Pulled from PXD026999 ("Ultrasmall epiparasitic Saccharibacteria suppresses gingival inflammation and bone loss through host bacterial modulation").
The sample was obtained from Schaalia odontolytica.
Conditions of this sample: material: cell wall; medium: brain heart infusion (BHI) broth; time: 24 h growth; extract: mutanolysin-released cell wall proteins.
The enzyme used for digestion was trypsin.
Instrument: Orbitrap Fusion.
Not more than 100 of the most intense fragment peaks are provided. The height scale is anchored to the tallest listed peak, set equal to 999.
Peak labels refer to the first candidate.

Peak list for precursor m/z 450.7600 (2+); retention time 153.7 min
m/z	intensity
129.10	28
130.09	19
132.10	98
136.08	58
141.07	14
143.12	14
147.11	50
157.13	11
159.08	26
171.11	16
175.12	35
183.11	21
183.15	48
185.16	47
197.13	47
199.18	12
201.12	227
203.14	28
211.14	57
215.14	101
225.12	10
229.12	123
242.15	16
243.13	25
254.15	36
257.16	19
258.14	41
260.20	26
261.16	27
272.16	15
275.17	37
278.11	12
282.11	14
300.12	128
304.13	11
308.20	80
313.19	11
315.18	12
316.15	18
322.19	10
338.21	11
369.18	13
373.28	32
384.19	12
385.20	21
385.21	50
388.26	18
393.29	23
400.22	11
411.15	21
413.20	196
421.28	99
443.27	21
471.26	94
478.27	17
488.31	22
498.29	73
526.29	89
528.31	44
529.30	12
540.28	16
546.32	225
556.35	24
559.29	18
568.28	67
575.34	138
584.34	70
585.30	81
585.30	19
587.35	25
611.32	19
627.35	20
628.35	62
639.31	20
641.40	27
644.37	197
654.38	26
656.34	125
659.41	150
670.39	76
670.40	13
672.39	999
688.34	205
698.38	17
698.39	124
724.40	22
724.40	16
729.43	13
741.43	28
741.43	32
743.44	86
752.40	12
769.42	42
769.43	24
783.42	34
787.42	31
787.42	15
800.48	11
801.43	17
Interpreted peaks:
- 147.11: y1 +K
- 260.20: y2 +L
- 373.28: y3 +L
- 488.31: y4 +D
- 575.34: y5 +S
- 672.39: y6 +P
- 801.43: y7 +E
- 229.12: b2 +VE
- 413.20: b4 +PS
- 129.10: y1-H2O
- 130.09: y1-NH3
- 654.38: y6-H2O
- 783.42: y7-H2O
- 201.12: a2
- 385.21: a4
- 282.11: int(PSD-H2O)
- 300.12: int(PSD)
- 316.15: int(SDL)
- 526.29: int(PSDLL)
Likeliest peptide: VEPSDLLK
Certainty: very likely
Formula: C40H69N9O14; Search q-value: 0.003